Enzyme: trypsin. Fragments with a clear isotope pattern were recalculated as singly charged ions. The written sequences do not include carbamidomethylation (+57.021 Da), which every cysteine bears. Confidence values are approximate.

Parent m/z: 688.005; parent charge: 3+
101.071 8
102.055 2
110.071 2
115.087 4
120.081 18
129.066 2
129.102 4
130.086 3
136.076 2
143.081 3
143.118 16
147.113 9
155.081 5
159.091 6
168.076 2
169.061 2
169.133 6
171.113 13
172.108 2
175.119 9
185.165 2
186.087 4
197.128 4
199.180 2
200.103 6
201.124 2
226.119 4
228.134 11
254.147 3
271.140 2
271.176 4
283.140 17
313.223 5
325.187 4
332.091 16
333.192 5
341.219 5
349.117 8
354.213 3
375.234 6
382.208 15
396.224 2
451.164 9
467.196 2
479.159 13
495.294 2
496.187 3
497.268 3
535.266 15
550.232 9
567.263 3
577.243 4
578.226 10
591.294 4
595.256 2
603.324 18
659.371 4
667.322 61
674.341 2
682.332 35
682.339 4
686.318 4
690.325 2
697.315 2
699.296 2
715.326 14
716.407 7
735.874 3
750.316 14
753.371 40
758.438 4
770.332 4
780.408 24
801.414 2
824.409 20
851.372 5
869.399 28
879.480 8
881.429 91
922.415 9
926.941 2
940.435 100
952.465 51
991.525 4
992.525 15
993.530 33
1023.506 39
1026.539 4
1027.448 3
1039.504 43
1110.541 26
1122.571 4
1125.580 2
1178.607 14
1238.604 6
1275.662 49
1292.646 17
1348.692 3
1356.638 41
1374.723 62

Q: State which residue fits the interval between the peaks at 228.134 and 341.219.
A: Observed 113.085, residue mass 113.084, matched to leucine or isoleucine (L/I).

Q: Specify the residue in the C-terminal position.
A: R, that is, arginine.

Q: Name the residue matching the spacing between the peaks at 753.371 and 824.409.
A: Gap of 71.038 observed, consistent with residue mass 71.037 for alanine (A).

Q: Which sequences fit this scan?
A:
1. VAGLSDGDPGAVAAGAAFCSLR - 99%

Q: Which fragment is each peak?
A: y1 at 175.12, y3 at 375.23, y4 at 535.27, y5 at 682.33, y6 at 753.37, y7 at 824.41, y8 at 881.43, y9 at 952.47, y10 at 1023.51, y11 at 1122.57, y14++ at 674.34, b2 at 171.11, b3 at 228.13, b4 at 341.22, b8 at 715.33, b10 at 869.40, b11 at 940.44, b12 at 1039.50, b13 at 1110.54, b15 at 1238.60, y2-NH3 at 271.18, b8-H2O at 697.32, a2 at 143.12, a4 at 313.22, internal AG-CO at 101.07, internal AA-CO at 115.09, internal AG at 129.07, internal AA at 143.08, internal PG at 155.08, internal AAG at 200.10, internal LS at 201.12, internal PGA at 226.12, internal AAGA at 271.14, internal PGAV at 325.19, internal PGAVA at 396.22, immonium F at 120.08

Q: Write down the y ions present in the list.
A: y1, y3, y4, y5, y6, y7, y8, y9, y10, y11 and y14.

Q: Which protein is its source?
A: Poly(RC)-binding protein 2-like (LOC104244844, A0A1U7Y694, Nicotiana sylvestris), residues 169 to 190; the same sequence is also encoded elsewhere (other genes: 2).

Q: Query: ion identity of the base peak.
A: You are looking at b11 at m/z 940.435, which corresponds to the first 11 residues (VAGLSDGDPGA), charge 1+.